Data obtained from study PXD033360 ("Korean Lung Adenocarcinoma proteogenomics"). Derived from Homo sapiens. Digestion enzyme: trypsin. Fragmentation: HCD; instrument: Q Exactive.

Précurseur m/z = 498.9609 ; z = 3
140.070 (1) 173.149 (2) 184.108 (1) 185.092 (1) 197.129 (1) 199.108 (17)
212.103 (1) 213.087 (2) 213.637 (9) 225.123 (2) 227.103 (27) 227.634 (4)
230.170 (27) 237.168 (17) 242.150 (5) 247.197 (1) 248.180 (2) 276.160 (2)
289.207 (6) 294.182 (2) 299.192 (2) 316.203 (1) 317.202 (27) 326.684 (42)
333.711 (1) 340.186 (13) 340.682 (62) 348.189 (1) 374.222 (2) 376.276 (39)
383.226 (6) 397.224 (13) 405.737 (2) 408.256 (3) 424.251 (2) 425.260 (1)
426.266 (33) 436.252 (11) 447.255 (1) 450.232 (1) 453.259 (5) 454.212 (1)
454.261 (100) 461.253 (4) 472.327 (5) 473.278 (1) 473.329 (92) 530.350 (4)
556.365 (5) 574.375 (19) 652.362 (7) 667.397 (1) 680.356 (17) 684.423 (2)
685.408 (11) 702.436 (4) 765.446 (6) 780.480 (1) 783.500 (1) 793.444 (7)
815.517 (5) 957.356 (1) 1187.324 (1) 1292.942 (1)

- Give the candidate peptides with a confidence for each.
  1. [+229.1629]-SHPELQTPK[+229.1629]	99%

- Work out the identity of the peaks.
  199.108  internal TP
227.103  internal PE
227.634  b2(2+)
230.170  tag ion
237.168  y2(2+)
242.150  internal LQ
276.160  b3(2+)
289.207  a1
317.202  b1
340.186  internal PEL
340.682  b4(2+)
376.276  y1
397.224  b5(2+)
426.266  a2
436.252  b2-H2O
454.261  b2
461.253  b6(2+)
473.329  y2
556.365  y3-H2O
574.375  y3
652.362  a4
680.356  b4
684.423  y4-H2O
685.408  y4-NH3
702.436  y4
765.446  a5
793.444  b5
815.517  y5